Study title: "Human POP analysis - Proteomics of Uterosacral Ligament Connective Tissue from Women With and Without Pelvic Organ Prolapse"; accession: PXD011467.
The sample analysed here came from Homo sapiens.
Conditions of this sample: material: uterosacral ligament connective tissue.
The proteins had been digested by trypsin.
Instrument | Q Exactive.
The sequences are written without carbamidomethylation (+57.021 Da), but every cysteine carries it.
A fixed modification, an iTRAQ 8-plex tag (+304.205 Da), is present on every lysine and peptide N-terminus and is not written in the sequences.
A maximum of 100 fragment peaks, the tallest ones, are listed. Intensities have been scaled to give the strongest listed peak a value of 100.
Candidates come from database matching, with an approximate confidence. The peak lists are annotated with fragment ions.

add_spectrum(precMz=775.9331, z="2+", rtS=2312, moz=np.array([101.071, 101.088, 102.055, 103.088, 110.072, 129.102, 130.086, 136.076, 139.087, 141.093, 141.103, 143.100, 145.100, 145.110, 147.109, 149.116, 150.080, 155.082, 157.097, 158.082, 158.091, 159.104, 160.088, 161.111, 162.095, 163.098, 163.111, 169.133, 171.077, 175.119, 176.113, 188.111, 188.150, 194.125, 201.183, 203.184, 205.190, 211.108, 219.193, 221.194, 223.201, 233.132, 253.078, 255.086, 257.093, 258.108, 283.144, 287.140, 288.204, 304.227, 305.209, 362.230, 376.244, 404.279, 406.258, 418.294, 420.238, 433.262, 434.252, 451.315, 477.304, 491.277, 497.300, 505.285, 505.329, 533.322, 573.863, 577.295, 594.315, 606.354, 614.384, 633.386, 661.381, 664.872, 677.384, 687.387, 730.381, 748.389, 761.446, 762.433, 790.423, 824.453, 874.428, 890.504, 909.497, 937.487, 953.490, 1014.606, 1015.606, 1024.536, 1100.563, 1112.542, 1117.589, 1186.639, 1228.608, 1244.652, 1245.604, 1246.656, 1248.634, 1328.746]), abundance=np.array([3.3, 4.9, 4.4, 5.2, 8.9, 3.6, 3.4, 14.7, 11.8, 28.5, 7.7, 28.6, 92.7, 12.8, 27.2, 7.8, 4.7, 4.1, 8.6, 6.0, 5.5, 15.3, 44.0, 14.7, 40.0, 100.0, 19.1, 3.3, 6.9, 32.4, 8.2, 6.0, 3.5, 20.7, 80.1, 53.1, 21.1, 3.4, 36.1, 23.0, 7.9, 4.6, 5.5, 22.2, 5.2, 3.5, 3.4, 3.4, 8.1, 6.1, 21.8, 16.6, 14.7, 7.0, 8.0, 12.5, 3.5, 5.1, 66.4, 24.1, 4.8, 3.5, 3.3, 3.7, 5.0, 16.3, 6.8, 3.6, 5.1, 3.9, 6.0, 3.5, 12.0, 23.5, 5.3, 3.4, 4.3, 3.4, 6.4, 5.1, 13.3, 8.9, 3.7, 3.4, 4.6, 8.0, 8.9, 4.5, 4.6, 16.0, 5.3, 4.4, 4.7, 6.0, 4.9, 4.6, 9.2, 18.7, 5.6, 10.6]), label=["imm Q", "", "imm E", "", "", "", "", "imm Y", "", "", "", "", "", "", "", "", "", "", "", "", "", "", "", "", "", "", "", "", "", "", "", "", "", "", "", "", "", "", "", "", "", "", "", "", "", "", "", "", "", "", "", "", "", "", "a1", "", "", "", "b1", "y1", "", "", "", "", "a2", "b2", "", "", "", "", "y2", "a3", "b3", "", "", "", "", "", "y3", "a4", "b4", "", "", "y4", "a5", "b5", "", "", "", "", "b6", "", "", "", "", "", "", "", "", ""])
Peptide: EVQEFYK - 90%
Modified residues: only the fixed ones; Molecular formula: C58[13C]14H111N15[15N]2O20; Precursor error: -5.5 ppm; Bonds covered: 6 of 6; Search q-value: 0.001; Neutral mass: 1549.852 Da; Order not fixed by the main ion series: none